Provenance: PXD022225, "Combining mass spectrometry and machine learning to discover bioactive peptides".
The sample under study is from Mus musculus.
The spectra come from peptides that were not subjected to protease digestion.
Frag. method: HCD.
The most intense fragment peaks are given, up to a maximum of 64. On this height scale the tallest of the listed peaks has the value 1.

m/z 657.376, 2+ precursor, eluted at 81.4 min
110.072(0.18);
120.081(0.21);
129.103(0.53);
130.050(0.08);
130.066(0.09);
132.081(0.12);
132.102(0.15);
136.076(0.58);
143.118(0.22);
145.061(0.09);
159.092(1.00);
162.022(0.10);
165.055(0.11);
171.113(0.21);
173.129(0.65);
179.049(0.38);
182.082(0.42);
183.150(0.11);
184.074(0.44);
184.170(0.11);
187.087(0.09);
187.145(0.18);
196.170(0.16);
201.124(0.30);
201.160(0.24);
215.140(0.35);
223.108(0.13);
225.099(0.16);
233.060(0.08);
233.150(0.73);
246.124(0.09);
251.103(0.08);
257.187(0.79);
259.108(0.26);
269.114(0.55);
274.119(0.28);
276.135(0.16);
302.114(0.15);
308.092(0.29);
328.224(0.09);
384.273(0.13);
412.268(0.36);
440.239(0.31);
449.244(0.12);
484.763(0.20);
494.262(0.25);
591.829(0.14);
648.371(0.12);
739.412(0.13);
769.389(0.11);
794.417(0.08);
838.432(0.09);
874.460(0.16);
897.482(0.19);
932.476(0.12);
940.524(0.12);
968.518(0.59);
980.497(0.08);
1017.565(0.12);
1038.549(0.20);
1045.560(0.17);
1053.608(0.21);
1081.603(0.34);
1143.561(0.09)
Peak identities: 132.102 = y1, 233.150 = y2, 412.268 = b4, 739.412 = b7, 897.482 = b9, 449.244 = b9^2+, 968.518 = b10, 484.763 = b10^2+, 1081.603 = b11, 591.829 = b12^2+, 215.140 = y2-18, 328.224 = y3-18, 440.239 = b9-18^2+, 384.273 = a4, 940.524 = a10, 1053.608 = a11, 648.371 = p-18^2+
Best match: RVGVPTETGALTL
ID confidence: 99%
Formula: C57H100N16O19 | Backbone bonds with an ion: 6 of 12 | Source protein: 3-ketoacyl-CoA thiolase, mitochondrial (Acaa2, Q8BWT1) | Stretches of unproven order: R1-V4, P5-E7, T8-G9